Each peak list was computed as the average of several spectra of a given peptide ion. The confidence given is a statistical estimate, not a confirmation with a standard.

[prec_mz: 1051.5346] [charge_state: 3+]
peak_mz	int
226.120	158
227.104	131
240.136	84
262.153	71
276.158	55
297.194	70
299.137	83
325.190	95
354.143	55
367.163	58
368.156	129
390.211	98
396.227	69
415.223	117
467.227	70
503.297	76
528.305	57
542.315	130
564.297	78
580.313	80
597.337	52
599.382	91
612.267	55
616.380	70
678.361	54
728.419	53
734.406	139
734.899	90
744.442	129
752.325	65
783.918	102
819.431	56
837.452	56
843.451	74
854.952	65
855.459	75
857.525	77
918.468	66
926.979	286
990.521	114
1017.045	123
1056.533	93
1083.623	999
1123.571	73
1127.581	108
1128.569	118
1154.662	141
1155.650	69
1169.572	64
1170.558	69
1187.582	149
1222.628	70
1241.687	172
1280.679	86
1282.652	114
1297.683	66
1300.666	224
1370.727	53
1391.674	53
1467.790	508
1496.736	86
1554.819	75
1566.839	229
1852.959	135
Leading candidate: QGNAILSGLSDMIPNSSPESAPEIQLLQSR
Estimated confidence: 99%
Other candidates: nothing close
Mods: none | Formula: C133H222N38O48S | Monoisotopic mass: 3151.5819 Da | Share of listed intensity explained: 64% | Protein: Tyrosine-protein kinase etk (etk, P38134) | Species: Escherichia coli
Marked peaks: 1083.623 y(9)+ | 1467.790 y(13)+ | 926.979 y(17)++ | 1300.666 b(13)+ | 1241.687 y(11)+ | 1187.582 b(12)+ | 1154.662 y(10)+ | 734.406 y(13)++ | 1852.959 y(17)+ | 227.104 internal PE | 542.315 y(9)++ | 744.442 y(6)+ | 1282.652 b(13)-H2O+ | 390.211 y(3)+ | 325.190 internal IPN | 1056.533 b(11)+ | 734.899 y(13)++ isotope | 299.137 internal PNS | 580.313 b(6)-NH3+ | 857.525 y(7)+ | 503.297 y(4)+ | 1554.819 y(14)+ | 262.153 y(2)+ | 616.380 y(5)+ | 467.227 b(5)-NH3+ | 1170.558 b(12)-NH3+ | 1155.650 y(10)+ isotope | 918.468 y(17)-NH3++ | 1169.572 b(12)-H2O+ | 837.452 b(9)-NH3+ | 354.143 b(4)-NH3+ | 612.267 internal PNSSPE | 1370.727 y(12)+ | 597.337 b(6)+

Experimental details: Material from Escherichia coli was analysed. Fragmentation was carried out by HCD.